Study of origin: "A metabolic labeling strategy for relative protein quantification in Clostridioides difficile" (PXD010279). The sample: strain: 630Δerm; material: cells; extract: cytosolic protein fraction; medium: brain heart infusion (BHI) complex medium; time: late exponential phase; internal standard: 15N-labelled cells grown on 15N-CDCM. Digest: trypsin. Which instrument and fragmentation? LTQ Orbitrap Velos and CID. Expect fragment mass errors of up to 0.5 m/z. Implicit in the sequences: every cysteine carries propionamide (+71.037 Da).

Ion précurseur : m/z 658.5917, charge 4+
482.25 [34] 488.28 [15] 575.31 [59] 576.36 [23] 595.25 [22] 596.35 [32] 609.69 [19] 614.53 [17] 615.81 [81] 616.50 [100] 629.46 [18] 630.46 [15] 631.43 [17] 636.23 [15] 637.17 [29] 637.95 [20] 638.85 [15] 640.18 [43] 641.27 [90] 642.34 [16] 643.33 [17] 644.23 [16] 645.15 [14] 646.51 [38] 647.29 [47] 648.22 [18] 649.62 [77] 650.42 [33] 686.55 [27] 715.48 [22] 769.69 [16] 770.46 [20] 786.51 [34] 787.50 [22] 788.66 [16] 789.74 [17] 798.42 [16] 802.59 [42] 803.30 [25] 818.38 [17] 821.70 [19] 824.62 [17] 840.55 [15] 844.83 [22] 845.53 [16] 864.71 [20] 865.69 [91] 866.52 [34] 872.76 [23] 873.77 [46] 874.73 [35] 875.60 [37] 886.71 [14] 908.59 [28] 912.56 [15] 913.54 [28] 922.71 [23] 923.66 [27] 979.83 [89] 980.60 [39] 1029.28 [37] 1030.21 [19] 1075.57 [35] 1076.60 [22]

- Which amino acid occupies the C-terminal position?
  Arginine, written R.

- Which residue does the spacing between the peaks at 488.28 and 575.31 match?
  It works out to 87.03, which fits serine (S) (residue mass 87.03).

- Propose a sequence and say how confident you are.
  LLNKSETPPIYIKDDDDVSEALR
Confidence in the match: 99%

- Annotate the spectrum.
  y4 488.28, y5 575.31, y16++ 923.66, y21+++ 802.59, b7 786.51, b15++ 864.71, b17++ 979.83, b18++ 1029.28, y5 isotope 576.36, b7 isotope 787.50

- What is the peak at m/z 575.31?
  m/z 575.31: y5, the last 5 residues (SEALR), charge 1+.

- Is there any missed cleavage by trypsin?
  Total missed: 2 (after K4 and K13).

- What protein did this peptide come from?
  Aspartate--tRNA ligase (aspS, Q183H4), residues 107 to 129.

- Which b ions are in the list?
  b7, b15, b17 and b18.